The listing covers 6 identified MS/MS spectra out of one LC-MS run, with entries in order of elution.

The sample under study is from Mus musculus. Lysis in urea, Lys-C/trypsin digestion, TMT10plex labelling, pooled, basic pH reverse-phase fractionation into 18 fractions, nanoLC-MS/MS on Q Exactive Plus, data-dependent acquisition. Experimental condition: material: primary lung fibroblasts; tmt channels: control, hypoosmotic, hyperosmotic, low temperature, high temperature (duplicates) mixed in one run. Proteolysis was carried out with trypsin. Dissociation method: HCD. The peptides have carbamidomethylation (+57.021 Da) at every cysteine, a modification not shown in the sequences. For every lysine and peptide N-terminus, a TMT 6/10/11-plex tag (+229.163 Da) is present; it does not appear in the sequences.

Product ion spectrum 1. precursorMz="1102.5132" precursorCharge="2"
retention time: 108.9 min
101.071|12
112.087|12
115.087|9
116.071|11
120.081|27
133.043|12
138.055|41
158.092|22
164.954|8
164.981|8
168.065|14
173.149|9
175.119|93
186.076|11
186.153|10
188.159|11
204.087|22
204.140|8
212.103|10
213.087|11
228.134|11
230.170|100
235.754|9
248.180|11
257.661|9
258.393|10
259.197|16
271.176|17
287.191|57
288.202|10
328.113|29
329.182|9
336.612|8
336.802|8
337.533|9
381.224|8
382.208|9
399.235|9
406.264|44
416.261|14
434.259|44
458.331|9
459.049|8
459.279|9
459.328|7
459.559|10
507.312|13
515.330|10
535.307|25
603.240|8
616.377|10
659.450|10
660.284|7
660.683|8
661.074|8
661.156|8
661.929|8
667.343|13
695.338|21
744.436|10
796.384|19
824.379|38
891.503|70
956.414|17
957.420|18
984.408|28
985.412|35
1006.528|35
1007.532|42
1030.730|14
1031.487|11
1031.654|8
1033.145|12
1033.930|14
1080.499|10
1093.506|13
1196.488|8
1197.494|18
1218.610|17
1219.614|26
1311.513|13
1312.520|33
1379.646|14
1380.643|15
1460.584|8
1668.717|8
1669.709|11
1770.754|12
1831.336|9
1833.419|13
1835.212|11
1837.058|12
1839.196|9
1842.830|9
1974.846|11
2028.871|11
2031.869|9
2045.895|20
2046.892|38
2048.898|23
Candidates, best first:
1. GFTCECPDDFQTVQLR with an M+2 precursor (prob. 99%)
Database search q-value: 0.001
Assignments: {"230.170": "tag ion", "175.119": "y1", "891.503": "y7", "287.191": "b1", "406.264": "a2", "434.259": "b2", "1007.532": "y8+i", "824.379": "b5", "985.412": "b6+i", "1006.528": "y8", "1312.520": "b9+i", "328.113": "int(PDD)", "984.408": "b6", "120.081": "immonium F", "1219.614": "y10+i", "535.307": "b3", "158.092": "y1-NH3", "695.338": "b4", "796.384": "a5", "957.420": "a6+i", "1197.494": "b8+i", "956.414": "a6", "271.176": "y2-NH3", "1218.610": "y10", "259.197": "a1", "416.261": "y3", "1311.513": "b9", "667.343": "a4", "507.312": "a3", "101.071": "immonium Q", "133.043": "immonium C(cam)", "112.087": "immonium R-NH3", "515.330": "y4", "616.377": "y5", "744.436": "y6", "288.202": "y2", "329.182": "int(QTV)", "399.235": "y3-NH3", "603.240": "int(PDDFQ)", "1196.488": "b8"}

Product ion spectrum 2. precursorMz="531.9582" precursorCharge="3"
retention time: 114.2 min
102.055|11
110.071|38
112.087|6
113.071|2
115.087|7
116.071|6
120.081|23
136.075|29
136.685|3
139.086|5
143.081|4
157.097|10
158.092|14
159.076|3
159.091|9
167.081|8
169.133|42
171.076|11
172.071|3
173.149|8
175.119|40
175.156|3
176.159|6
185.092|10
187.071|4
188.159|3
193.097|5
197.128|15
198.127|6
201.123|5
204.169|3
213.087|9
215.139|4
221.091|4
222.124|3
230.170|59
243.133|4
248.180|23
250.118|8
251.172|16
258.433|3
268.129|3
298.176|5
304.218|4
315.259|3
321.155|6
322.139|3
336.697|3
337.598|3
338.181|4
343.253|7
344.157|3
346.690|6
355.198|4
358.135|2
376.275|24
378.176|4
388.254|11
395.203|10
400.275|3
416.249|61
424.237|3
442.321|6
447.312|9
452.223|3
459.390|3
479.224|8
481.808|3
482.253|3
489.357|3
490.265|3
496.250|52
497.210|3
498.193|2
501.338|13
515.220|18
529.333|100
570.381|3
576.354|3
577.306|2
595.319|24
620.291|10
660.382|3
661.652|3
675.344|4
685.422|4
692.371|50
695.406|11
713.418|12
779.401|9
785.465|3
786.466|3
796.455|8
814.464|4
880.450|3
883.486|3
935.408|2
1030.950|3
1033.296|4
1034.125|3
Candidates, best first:
1. WLPSTSPVTGYR with an M+1 precursor (prob. 99%)
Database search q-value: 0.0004
Assignments: {"529.333": "b2", "416.249": "b1", "230.170": "tag ion", "496.250": "y4", "692.371": "y6", "169.133": "int(PV-CO)", "175.119": "y1", "136.075": "immonium Y", "595.319": "y5", "197.128": "int(PV)", "158.092": "y1-NH3", "501.338": "a2", "713.418": "b4", "388.254": "a1", "695.406": "b4-H2O", "185.092": "int(PS)", "157.097": "int(PS-CO)", "395.203": "y3", "159.091": "immonium W", "779.401": "y7", "479.224": "y4-NH3", "796.455": "b5-H2O", "167.081": "int(PS-H2O)", "321.155": "y2-NH3", "112.087": "immonium R-NH3", "346.690": "y6(2+)", "193.097": "int(GY-CO)", "298.176": "int(LPS)", "201.123": "int(VT)", "675.344": "y6-NH3", "685.422": "a4", "378.176": "y3-NH3", "338.181": "y2", "221.091": "int(GY)", "814.464": "b5", "355.198": "int(PVTG)", "786.466": "a5", "322.139": "int(TGY)", "880.450": "y8", "883.486": "b6-H2O", "159.076": "int(TG)", "577.306": "y5-H2O"}

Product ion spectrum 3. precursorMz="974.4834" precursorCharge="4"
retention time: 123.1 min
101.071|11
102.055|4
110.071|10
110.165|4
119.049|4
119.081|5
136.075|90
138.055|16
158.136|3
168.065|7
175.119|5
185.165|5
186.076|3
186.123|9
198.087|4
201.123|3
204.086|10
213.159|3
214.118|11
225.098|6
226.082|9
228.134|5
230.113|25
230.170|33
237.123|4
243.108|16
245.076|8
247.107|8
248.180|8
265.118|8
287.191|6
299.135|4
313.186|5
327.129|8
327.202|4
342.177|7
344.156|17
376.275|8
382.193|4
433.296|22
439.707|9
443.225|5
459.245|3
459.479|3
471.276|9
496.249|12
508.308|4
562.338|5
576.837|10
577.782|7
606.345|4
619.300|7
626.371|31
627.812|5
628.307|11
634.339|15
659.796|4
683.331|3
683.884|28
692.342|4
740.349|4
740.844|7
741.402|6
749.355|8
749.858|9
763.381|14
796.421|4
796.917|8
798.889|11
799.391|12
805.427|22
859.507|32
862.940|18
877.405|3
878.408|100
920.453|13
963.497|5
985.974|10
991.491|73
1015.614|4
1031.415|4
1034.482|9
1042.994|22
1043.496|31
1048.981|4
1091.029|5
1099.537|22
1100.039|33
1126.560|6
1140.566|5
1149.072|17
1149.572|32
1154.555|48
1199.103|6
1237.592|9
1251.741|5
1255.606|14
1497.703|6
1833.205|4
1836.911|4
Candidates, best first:
1. GPSYEDLYTQNVVINMDDQDDVHRPSLEGK with an M+2 precursor (prob. 99%)
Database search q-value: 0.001
Assignments: {"878.408": "b6", "136.075": "immonium Y", "991.491": "b7", "1154.555": "b8", "230.170": "tag ion", "1100.039": "y17(2+)+i", "1149.572": "y18(2+)+i", "859.507": "y6", "626.371": "y9(2+)", "1043.496": "y16(2+)+i", "683.884": "y10(2+)", "230.113": "int(TQ)", "433.296": "y2", "1099.537": "y17(2+)", "805.427": "y12(2+)", "1042.994": "y16(2+)", "862.940": "y13(2+)", "344.156": "int(TQN)", "1149.072": "y18(2+)", "243.108": "int(QN)", "634.339": "b4", "763.381": "b5", "1255.606": "b9", "920.453": "y14(2+)", "214.118": "int(NV)", "101.071": "immonium Q", "110.071": "immonium H", "985.974": "y15(2+)", "576.837": "y8(2+)", "186.123": "int(NV-CO)", "471.276": "b3", "1237.592": "b9-H2O", "1034.482": "y16-NH3(2+)", "376.275": "y1", "265.118": "int(YT)", "796.917": "y12-NH3(2+)", "247.107": "int(YT-H2O)", "245.076": "int(ED)", "342.177": "int(QNV)", "1126.560": "a8", "1497.703": "b11", "287.191": "b1", "741.402": "y11(2+)", "185.165": "int(VI-CO)", "1091.029": "y17-NH3(2+)", "228.134": "int(IN)", "963.497": "a7", "1251.741": "y9", "562.338": "y3", "443.225": "int(TQNV)", "313.186": "int(NVV)", "1140.566": "y18-NH3(2+)", "327.202": "int(VIN)", "237.123": "int(YT-CO)", "796.421": "y12-H2O(2+)", "606.345": "a4", "508.308": "y7(2+)", "102.055": "immonium E", "1015.614": "y7", "213.159": "int(VI)", "201.123": "int(SL)"}

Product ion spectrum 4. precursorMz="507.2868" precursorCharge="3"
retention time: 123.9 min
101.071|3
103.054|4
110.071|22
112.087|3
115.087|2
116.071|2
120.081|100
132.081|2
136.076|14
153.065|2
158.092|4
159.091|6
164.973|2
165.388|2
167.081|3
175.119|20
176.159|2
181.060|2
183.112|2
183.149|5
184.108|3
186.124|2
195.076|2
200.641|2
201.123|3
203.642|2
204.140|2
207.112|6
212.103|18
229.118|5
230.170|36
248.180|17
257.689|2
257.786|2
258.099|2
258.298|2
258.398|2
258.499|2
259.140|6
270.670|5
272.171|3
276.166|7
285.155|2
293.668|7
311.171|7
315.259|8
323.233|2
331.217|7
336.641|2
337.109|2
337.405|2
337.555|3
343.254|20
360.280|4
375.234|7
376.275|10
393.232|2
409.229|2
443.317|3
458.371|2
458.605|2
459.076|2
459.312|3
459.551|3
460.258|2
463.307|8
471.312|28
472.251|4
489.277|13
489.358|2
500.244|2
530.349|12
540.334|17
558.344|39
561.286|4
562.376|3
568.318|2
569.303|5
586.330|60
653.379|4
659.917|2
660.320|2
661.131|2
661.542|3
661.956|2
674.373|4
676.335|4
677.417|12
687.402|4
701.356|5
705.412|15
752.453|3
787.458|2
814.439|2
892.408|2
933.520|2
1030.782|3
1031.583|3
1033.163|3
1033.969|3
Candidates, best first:
1. LQSFLDPNVTR with an M+1 precursor (prob. 99%)
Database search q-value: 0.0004
Assignments: {"120.081": "immonium F", "586.330": "y5", "558.344": "b3", "230.170": "tag ion", "471.312": "b2", "175.119": "y1", "343.254": "b1", "212.103": "int(PN)", "540.334": "b3-H2O", "705.412": "b4", "489.277": "y4", "677.417": "a4", "530.349": "a3", "315.259": "a1", "293.668": "y5(2+)", "375.234": "y3", "311.171": "int(PNV)", "276.166": "y2", "259.140": "y2-NH3", "701.356": "y6", "569.303": "y5-NH3", "229.118": "int(LD)", "472.251": "y4-NH3", "158.092": "y1-NH3", "687.402": "b4-H2O", "443.317": "a2", "101.071": "immonium Q", "201.123": "int(VT)", "112.087": "immonium R-NH3", "184.108": "int(PN-CO)", "285.155": "y5-NH3(2+)", "933.520": "b6", "183.112": "int(VT-H2O)", "814.439": "y7", "568.318": "y5-H2O"}

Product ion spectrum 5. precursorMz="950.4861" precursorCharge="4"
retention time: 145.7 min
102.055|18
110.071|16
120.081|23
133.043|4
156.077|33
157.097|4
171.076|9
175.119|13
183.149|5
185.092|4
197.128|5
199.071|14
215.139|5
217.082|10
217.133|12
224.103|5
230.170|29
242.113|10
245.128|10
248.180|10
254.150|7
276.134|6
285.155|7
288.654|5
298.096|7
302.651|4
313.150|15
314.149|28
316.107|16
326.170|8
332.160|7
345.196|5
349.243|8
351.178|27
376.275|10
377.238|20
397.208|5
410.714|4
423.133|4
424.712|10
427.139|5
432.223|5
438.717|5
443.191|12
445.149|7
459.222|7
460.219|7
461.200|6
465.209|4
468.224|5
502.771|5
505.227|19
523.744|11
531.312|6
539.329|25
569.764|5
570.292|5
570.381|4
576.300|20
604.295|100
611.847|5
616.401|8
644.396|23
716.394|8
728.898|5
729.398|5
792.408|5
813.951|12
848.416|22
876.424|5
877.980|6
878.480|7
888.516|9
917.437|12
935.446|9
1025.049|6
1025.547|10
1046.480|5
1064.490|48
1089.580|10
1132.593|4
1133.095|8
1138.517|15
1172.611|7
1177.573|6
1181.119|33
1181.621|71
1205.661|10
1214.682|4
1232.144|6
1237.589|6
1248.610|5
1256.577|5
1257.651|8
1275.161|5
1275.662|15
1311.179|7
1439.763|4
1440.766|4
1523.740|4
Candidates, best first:
1. DCVPFSELASTPSGAFFQGISFPEISTRPPLGR with an M+2 precursor (prob. 99%)
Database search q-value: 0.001
Assignments: {"604.295": "b3", "1181.621": "y22(2+)+i", "1064.490": "b7", "1181.119": "y22(2+)", "230.170": "tag ion", "314.149": "int(PFS-H2O)", "539.329": "y5", "120.081": "immonium F", "848.416": "b5", "576.300": "a3", "505.227": "b2", "102.055": "immonium E", "1275.662": "y24(2+)+i", "313.150": "int(PSGA)", "175.119": "y1", "813.951": "y15(2+)", "917.437": "b6-H2O", "242.113": "int(PSG)", "1025.547": "y18(2+)+i", "1205.661": "y11-NH3", "935.446": "b6", "1133.095": "y21(2+)+i", "332.160": "int(PFS)", "878.480": "y16(2+)+i", "460.219": "int(PSGAF)", "1172.611": "y22-NH3(2+)", "461.200": "int(PFSE)", "1025.049": "y18(2+)", "276.134": "int(GAF)", "1177.573": "b8", "877.980": "y16(2+)", "729.398": "y13(2+)+i", "224.103": "int(PSG-H2O)", "728.898": "y13(2+)", "611.847": "y11(2+)", "1046.480": "b7-H2O", "1248.610": "b9", "1275.161": "y24(2+)", "345.196": "b1", "133.043": "immonium C(cam)", "1440.766": "y13-NH3+i", "1439.763": "y13-NH3", "1132.593": "y21(2+)"}

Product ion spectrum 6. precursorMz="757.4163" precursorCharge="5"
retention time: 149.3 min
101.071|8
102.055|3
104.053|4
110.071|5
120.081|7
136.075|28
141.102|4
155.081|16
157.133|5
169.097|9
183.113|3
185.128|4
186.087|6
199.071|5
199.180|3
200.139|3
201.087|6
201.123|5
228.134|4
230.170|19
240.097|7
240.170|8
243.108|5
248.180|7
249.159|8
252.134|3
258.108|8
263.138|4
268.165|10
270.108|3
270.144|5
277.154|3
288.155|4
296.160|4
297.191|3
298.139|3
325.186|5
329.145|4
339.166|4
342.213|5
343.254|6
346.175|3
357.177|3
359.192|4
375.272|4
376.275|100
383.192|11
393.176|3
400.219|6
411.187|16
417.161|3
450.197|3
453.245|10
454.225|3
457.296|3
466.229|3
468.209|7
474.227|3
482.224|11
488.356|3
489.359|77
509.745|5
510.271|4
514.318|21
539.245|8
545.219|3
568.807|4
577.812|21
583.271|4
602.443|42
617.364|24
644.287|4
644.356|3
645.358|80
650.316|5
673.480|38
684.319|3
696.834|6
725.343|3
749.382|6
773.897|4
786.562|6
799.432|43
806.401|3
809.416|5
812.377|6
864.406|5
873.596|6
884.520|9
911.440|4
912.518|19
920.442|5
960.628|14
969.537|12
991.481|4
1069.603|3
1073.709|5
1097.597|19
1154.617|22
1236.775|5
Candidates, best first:
1. LGGGMPGLGQGPPTDAPAVDTAEQVYISSLALLK with an M+1 precursor (prob. 98%)
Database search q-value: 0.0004
Assignments: {"376.275": "y1", "645.358": "b5", "489.359": "y2", "799.432": "b7", "602.443": "y3", "673.480": "y4", "136.075": "immonium Y", "617.364": "a5", "1154.617": "b11", "514.318": "b4", "1097.597": "b10", "230.170": "tag ion", "912.518": "b8", "411.187": "int(PPTD)", "155.081": "int(PG)", "960.628": "y7", "969.537": "b9", "482.224": "int(PPTDA)", "383.192": "int(PAVD)", "453.245": "int(PGLGQ)", "268.165": "int(PGL)", "169.097": "int(AP)", "884.520": "a8", "258.108": "int(EQ)", "101.071": "immonium Q", "249.159": "int(YI-CO)", "240.097": "int(EQ-H2O)", "201.087": "int(AE)", "786.562": "y5", "873.596": "y6", "186.087": "int(GQ)", "343.254": "b1", "1073.709": "y8", "243.108": "int(GQG)", "1236.775": "y9", "270.144": "int(ISS-H2O)", "201.123": "int(IS)", "325.186": "int(PGLG)", "157.133": "int(LA-CO)", "296.160": "int(PPT)", "329.145": "int(AEQ)", "339.166": "int(EQV-H2O)", "185.128": "int(LA)", "288.155": "int(ISS)", "104.053": "immonium M", "359.192": "int(SSLA)", "141.102": "int(AP-CO)", "228.134": "int(QV)", "263.138": "int(VY)", "417.161": "int(DTAE)", "277.154": "int(YI)", "357.177": "int(EQV)", "102.055": "immonium E", "457.296": "b3", "200.139": "int(QV-CO)", "252.134": "int(GPP)", "1069.603": "a10", "183.113": "int(IS-H2O)"}